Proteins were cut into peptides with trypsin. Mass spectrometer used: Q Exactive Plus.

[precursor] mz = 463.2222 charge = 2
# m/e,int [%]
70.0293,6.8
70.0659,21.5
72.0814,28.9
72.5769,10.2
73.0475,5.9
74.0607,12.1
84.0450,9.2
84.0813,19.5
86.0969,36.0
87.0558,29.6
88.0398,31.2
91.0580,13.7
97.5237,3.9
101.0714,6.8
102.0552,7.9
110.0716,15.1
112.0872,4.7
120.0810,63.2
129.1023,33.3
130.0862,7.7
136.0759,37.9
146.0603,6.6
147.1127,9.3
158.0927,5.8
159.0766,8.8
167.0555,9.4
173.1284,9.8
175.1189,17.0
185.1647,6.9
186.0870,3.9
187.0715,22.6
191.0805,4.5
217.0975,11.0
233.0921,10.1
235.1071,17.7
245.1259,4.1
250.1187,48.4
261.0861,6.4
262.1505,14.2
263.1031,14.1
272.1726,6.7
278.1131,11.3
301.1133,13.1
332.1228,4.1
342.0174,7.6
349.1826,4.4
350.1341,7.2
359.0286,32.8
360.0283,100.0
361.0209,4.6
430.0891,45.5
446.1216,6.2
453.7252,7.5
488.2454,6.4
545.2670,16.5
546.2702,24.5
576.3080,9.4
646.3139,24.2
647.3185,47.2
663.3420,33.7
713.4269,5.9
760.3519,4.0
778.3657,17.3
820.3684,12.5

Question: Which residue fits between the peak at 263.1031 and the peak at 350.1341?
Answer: The gap is 87.0310, which matches serine (S), residue mass 87.0320.

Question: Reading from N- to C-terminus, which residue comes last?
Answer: R, arginine.

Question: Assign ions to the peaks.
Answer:
  175.1189 y1
  262.1505 y2
  349.1826 y3
  576.3080 y5
  663.3420 y6
  778.3657 y7
  263.1031 b2
  350.1341 b3
  158.0927 y1-NH3
  245.1259 y2-NH3
  646.3139 y6-NH3
  760.3519 y7-H2O
  332.1228 b3-H2O
  235.1071 a2
  86.0969 imm. L/I
  87.0558 imm. N
  88.0398 imm. D
  112.0872 imm. R-NH3
  120.0810 imm. F

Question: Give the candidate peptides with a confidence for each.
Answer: FDSINSSR (99%)

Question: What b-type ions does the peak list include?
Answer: b2 and b3.